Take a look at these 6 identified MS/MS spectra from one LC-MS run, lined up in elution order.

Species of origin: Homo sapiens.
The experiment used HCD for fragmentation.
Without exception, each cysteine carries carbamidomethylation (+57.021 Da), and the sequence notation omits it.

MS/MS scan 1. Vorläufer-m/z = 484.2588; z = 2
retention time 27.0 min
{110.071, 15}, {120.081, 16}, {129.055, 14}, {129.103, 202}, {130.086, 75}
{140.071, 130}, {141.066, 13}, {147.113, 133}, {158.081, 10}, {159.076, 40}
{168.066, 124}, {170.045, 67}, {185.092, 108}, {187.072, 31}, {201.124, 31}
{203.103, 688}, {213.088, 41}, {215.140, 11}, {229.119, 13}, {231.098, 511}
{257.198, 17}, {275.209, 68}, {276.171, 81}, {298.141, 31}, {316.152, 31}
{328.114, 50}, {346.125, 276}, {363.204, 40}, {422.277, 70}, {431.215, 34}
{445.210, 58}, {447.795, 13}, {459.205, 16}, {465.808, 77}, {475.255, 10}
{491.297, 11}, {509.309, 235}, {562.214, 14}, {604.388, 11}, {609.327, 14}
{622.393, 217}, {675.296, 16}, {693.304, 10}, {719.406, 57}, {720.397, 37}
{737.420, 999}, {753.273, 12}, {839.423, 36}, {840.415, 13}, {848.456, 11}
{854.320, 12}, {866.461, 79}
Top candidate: TEDLSFKK (99%)
Elemental formula: C43H70N10O15
Explained intensity: 84%
Protein's organism: Homo sapiens
Marked peaks:
{110.071, 15} "?", {120.081, 16} "imm. F", {129.055, 14} "?", {129.103, 202} "y(1)-H2O+", {130.086, 75} "y(1)-NH3+"
{140.071, 130} "?", {141.066, 13} "?", {147.113, 133} "y(1)+", {158.081, 10} "?", {159.076, 40} "?"
{168.066, 124} "?", {170.045, 67} "?", {185.092, 108} "?", {187.072, 31} "?", {201.124, 31} "int. LS"
{203.103, 688} "a(2)+", {213.088, 41} "b(2)-H2O+", {215.140, 11} "?", {229.119, 13} "int. DL", {231.098, 511} "b(2)+"
{257.198, 17} "y(2)-H2O+", {275.209, 68} "y(2)+", {276.171, 81} "int. FK", {298.141, 31} "int. DLS-H2O", {316.152, 31} "int. DLS"
{328.114, 50} "b(3)-H2O+", {346.125, 276} "b(3)+", {363.204, 40} "int. SFK", {422.277, 70} "y(3)+", {431.215, 34} "a(4)+"
{445.210, 58} "?", {447.795, 13} "?", {459.205, 16} "b(4)+", {465.808, 77} "?", {475.255, 10} "p-H2O++"
{491.297, 11} "y(4)-H2O+", {509.309, 235} "y(4)+", {562.214, 14} "?", {604.388, 11} "y(5)-H2O+", {609.327, 14} "?"
{622.393, 217} "y(5)+", {675.296, 16} "b(6)-H2O+", {693.304, 10} "b(6)+", {719.406, 57} "y(6)-H2O+", {720.397, 37} "y(6)-NH3+"
{737.420, 999} "y(6)+", {753.273, 12} "?", {839.423, 36} "?", {840.415, 13} "?", {848.456, 11} "y(7)-H2O+"
{854.320, 12} "?", {866.461, 79} "y(7)+"

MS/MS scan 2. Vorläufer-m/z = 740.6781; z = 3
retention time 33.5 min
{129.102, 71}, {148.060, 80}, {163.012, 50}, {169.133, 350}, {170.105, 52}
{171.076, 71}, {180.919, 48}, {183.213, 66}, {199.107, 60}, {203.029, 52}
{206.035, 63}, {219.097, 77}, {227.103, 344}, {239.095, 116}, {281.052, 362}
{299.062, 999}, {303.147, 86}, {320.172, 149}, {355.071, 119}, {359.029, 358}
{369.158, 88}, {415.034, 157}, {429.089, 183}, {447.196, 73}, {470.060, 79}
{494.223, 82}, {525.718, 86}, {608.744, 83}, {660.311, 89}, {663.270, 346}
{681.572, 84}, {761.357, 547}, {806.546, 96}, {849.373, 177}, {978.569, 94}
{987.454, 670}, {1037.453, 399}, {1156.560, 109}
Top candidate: YRPENTPEPVSTSVSHYGAE (90%)
Elemental formula: C96H142N26O35
Explained intensity: 37%
Protein's organism: Homo sapiens
Marked peaks:
{129.102, 71} "?", {148.060, 80} "y(1)+", {163.012, 50} "?", {169.133, 350} "?", {170.105, 52} "?"
{171.076, 71} "?", {180.919, 48} "?", {183.213, 66} "?", {199.107, 60} "?", {203.029, 52} "?"
{206.035, 63} "?", {219.097, 77} "y(2)+", {227.103, 344} "?", {239.095, 116} "?", {281.052, 362} "?"
{299.062, 999} "?", {303.147, 86} "b(2)-NH3+", {320.172, 149} "b(2)+", {355.071, 119} "?", {359.029, 358} "?"
{369.158, 88} "?", {415.034, 157} "?", {429.089, 183} "?", {447.196, 73} "?", {470.060, 79} "?"
{494.223, 82} "?", {525.718, 86} "?", {608.744, 83} "?", {660.311, 89} "b(5)+", {663.270, 346} "y(6)+"
{681.572, 84} "?", {761.357, 547} "b(6)+", {806.546, 96} "?", {849.373, 177} "y(8)+", {978.569, 94} "?"
{987.454, 670} "b(8)+", {1037.453, 399} "y(10)+", {1156.560, 109} "?"

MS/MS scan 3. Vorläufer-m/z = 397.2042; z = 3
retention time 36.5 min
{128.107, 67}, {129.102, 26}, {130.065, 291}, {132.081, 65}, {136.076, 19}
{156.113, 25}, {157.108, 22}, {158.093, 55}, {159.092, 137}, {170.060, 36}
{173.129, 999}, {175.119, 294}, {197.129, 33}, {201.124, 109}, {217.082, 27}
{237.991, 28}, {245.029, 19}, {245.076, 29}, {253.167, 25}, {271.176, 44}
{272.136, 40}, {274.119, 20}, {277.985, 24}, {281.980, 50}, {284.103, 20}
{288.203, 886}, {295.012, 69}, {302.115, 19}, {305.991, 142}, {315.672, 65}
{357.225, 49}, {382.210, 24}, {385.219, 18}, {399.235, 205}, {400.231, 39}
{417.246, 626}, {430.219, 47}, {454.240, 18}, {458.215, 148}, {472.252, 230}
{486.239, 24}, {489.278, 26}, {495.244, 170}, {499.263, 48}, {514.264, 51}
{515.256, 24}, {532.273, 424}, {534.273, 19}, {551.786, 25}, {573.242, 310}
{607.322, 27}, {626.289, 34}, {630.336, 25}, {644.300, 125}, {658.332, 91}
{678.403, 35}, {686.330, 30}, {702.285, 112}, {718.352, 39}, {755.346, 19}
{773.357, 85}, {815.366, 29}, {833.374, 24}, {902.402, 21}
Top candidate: SIRDWDEIR (99%)
Elemental formula: C51H80N16O17
Explained intensity: 77%
Protein's organism: Homo sapiens
Marked peaks:
{128.107, 67} "?", {129.102, 26} "?", {130.065, 291} "?", {132.081, 65} "?", {136.076, 19} "?"
{156.113, 25} "?", {157.108, 22} "y(1)-H2O+", {158.093, 55} "y(1)-NH3+", {159.092, 137} "imm. W", {170.060, 36} "?"
{173.129, 999} "a(2)+", {175.119, 294} "y(1)+", {197.129, 33} "?", {201.124, 109} "b(2)+", {217.082, 27} "int. DE-CO"
{237.991, 28} "?", {245.029, 19} "?", {245.076, 29} "int. DE", {253.167, 25} "?", {271.176, 44} "y(2)-NH3+"
{272.136, 40} "int. RD", {274.119, 20} "int. DW-CO", {277.985, 24} "?", {281.980, 50} "?", {284.103, 20} "?"
{288.203, 886} "y(2)+", {295.012, 69} "?", {302.115, 19} "int. DW", {305.991, 142} "?", {315.672, 65} "?"
{357.225, 49} "b(3)+", {382.210, 24} "?", {385.219, 18} "int. IRD", {399.235, 205} "y(3)-H2O+", {400.231, 39} "?"
{417.246, 626} "y(3)+", {430.219, 47} "?", {454.240, 18} "b(4)-H2O+", {458.215, 148} "int. RDW", {472.252, 230} "b(4)+"
{486.239, 24} "y(7)-H2O++", {489.278, 26} "?", {495.244, 170} "y(7)++", {499.263, 48} "?", {514.264, 51} "y(4)-H2O+"
{515.256, 24} "?", {532.273, 424} "y(4)+", {534.273, 19} "?", {551.786, 25} "y(8)++", {573.242, 310} "int. RDWD"
{607.322, 27} "?", {626.289, 34} "?", {630.336, 25} "a(5)+", {644.300, 125} "?", {658.332, 91} "b(5)+"
{678.403, 35} "?", {686.330, 30} "?", {702.285, 112} "?", {718.352, 39} "y(5)+", {755.346, 19} "b(6)-H2O+"
{773.357, 85} "b(6)+", {815.366, 29} "y(6)-H2O+", {833.374, 24} "y(6)+", {902.402, 21} "b(7)+"

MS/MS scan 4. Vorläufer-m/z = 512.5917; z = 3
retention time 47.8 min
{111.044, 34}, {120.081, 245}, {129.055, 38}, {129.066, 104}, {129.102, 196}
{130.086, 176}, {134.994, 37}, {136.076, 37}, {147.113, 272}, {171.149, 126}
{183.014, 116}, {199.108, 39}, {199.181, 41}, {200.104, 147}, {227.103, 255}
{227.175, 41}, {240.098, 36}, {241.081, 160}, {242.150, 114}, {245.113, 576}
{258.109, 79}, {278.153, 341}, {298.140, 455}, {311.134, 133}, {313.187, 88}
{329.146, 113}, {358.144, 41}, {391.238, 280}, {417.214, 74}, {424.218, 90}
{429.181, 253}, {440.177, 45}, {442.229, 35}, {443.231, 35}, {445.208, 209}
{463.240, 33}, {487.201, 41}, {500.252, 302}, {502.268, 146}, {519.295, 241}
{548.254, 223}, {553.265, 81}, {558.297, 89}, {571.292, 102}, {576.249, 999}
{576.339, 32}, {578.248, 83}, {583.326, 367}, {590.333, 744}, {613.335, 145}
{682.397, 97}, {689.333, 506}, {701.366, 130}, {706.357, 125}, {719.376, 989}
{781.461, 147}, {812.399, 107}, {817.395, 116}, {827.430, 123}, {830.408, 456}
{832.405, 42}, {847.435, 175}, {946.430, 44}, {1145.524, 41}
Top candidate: MPEAFLQEAQIMK (99%)
Elemental formula: C68H110N16O20S2
Explained intensity: 72%
Protein's organism: Homo sapiens
Marked peaks:
{111.044, 34} "?", {120.081, 245} "imm. F", {129.055, 38} "?", {129.066, 104} "?", {129.102, 196} "y(1)-H2O+"
{130.086, 176} "y(1)-NH3+", {134.994, 37} "?", {136.076, 37} "?", {147.113, 272} "y(1)+", {171.149, 126} "?"
{183.014, 116} "?", {199.108, 39} "int. PE-CO", {199.181, 41} "?", {200.104, 147} "int. AQ", {227.103, 255} "int. PE"
{227.175, 41} "?", {240.098, 36} "int. QE-H2O", {241.081, 160} "?", {242.150, 114} "int. LQ", {245.113, 576} "?"
{258.109, 79} "int. QE", {278.153, 341} "y(2)+", {298.140, 455} "int. PEA", {311.134, 133} "int. QEA-H2O", {313.187, 88} "int. AQI"
{329.146, 113} "int. QEA", {358.144, 41} "b(3)+", {391.238, 280} "y(3)+", {417.214, 74} "?", {424.218, 90} "y(7)++"
{429.181, 253} "b(4)+", {440.177, 45} "?", {442.229, 35} "int. LQEA", {443.231, 35} "?", {445.208, 209} "int. PEAF"
{463.240, 33} "?", {487.201, 41} "?", {500.252, 302} "?", {502.268, 146} "y(4)-NH3+", {519.295, 241} "y(4)+"
{548.254, 223} "a(5)+", {553.265, 81} "?", {558.297, 89} "int. PEAFL", {571.292, 102} "?", {576.249, 999} "b(5)+"
{576.339, 32} "?", {578.248, 83} "?", {583.326, 367} "?", {590.333, 744} "y(5)+", {613.335, 145} "?"
{682.397, 97} "?", {689.333, 506} "b(6)+", {701.366, 130} "y(6)-H2O+", {706.357, 125} "?", {719.376, 989} "y(6)+"
{781.461, 147} "?", {812.399, 107} "?", {817.395, 116} "b(7)+", {827.430, 123} "?", {830.408, 456} "y(7)-NH3+"
{832.405, 42} "?", {847.435, 175} "y(7)+", {946.430, 44} "b(8)+", {1145.524, 41} "b(10)+"

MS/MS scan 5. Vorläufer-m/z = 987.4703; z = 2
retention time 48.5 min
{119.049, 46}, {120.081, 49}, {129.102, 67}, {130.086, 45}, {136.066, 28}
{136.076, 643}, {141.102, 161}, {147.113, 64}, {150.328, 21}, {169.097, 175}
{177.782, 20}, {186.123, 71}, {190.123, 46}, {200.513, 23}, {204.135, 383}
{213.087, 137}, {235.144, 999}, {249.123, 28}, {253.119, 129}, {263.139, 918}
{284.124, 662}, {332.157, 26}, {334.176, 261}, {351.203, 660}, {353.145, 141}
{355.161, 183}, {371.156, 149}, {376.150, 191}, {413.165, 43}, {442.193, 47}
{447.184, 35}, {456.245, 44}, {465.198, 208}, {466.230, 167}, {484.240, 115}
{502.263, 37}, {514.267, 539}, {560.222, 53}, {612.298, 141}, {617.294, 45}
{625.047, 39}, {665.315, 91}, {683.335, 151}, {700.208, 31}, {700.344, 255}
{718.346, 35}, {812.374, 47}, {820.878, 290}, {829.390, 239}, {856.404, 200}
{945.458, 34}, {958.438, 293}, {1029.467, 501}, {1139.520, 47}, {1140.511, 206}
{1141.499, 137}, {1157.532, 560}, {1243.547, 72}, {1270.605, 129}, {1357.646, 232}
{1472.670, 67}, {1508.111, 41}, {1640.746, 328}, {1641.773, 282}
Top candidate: YVAPADSIQAEEWYFGK (99%)
Elemental formula: C93H128N20O28
Explained intensity: 81%
Protein's organism: Homo sapiens
Marked peaks:
{119.049, 46} "?", {120.081, 49} "imm. F", {129.102, 67} "y(1)-H2O+", {130.086, 45} "y(1)-NH3+", {136.066, 28} "?"
{136.076, 643} "imm. Y", {141.102, 161} "int. AP-CO", {147.113, 64} "y(1)+", {150.328, 21} "?", {169.097, 175} "int. AP"
{177.782, 20} "?", {186.123, 71} "y(2)-H2O+", {190.123, 46} "?", {200.513, 23} "?", {204.135, 383} "y(2)+"
{213.087, 137} "?", {235.144, 999} "a(2)+", {249.123, 28} "?", {253.119, 129} "?", {263.139, 918} "b(2)+"
{284.124, 662} "int. PAD", {332.157, 26} "?", {334.176, 261} "b(3)+", {351.203, 660} "y(3)+", {353.145, 141} "?"
{355.161, 183} "int. APAD", {371.156, 149} "int. PADS", {376.150, 191} "?", {413.165, 43} "?", {442.193, 47} "?"
{447.184, 35} "?", {456.245, 44} "?", {465.198, 208} "?", {466.230, 167} "?", {484.240, 115} "int. PADSI"
{502.263, 37} "b(5)+", {514.267, 539} "y(4)+", {560.222, 53} "?", {612.298, 141} "int. PADSIQ", {617.294, 45} "b(6)+"
{625.047, 39} "?", {665.315, 91} "?", {683.335, 151} "?", {700.208, 31} "?", {700.344, 255} "y(5)+"
{718.346, 35} "?", {812.374, 47} "y(6)-NH3+", {820.878, 290} "y(14)++", {829.390, 239} "y(6)+", {856.404, 200} "y(15)++"
{945.458, 34} "b(9)+", {958.438, 293} "y(7)+", {1029.467, 501} "y(8)+", {1139.520, 47} "y(9)-H2O+", {1140.511, 206} "y(9)-NH3+"
{1141.499, 137} "?", {1157.532, 560} "y(9)+", {1243.547, 72} "?", {1270.605, 129} "y(10)+", {1357.646, 232} "y(11)+"
{1472.670, 67} "y(12)+", {1508.111, 41} "?", {1640.746, 328} "y(14)+", {1641.773, 282} "?"

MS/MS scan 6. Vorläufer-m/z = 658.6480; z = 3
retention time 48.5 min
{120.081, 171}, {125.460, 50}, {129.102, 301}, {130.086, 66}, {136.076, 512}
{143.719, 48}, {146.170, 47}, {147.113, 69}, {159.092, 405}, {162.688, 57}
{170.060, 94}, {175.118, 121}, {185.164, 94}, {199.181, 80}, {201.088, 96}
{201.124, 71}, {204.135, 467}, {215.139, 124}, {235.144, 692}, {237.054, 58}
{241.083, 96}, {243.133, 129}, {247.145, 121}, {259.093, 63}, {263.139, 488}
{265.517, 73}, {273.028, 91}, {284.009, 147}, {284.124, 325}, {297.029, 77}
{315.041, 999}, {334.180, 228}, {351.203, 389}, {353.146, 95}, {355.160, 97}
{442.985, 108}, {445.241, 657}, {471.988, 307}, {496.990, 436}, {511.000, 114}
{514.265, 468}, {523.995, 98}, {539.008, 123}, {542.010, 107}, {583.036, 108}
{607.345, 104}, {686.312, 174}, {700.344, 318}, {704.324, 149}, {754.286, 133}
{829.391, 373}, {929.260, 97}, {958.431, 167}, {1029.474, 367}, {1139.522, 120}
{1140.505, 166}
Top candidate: YVAPADSIQAEEWYFGK (99%)
Elemental formula: C93H128N20O28
Explained intensity: 58%
Protein's organism: Homo sapiens
Marked peaks:
{120.081, 171} "imm. F", {125.460, 50} "?", {129.102, 301} "y(1)-H2O+", {130.086, 66} "y(1)-NH3+", {136.076, 512} "imm. Y"
{143.719, 48} "?", {146.170, 47} "?", {147.113, 69} "y(1)+", {159.092, 405} "imm. W", {162.688, 57} "?"
{170.060, 94} "?", {175.118, 121} "?", {185.164, 94} "?", {199.181, 80} "?", {201.088, 96} "int. AE"
{201.124, 71} "int. SI", {204.135, 467} "y(2)+", {215.139, 124} "?", {235.144, 692} "a(2)+", {237.054, 58} "?"
{241.083, 96} "int. EE-H2O", {243.133, 129} "?", {247.145, 121} "?", {259.093, 63} "int. EE", {263.139, 488} "b(2)+"
{265.517, 73} "?", {273.028, 91} "?", {284.009, 147} "?", {284.124, 325} "int. PAD", {297.029, 77} "?"
{315.041, 999} "?", {334.180, 228} "b(3)+", {351.203, 389} "y(3)+", {353.146, 95} "?", {355.160, 97} "int. APAD"
{442.985, 108} "?", {445.241, 657} "?", {471.988, 307} "?", {496.990, 436} "?", {511.000, 114} "?"
{514.265, 468} "y(4)+", {523.995, 98} "?", {539.008, 123} "?", {542.010, 107} "?", {583.036, 108} "?"
{607.345, 104} "?", {686.312, 174} "b(7)-H2O+", {700.344, 318} "y(5)+", {704.324, 149} "b(7)+", {754.286, 133} "?"
{829.391, 373} "y(6)+", {929.260, 97} "?", {958.431, 167} "y(7)+", {1029.474, 367} "y(8)+", {1139.522, 120} "y(9)-H2O+"
{1140.505, 166} "y(9)-NH3+"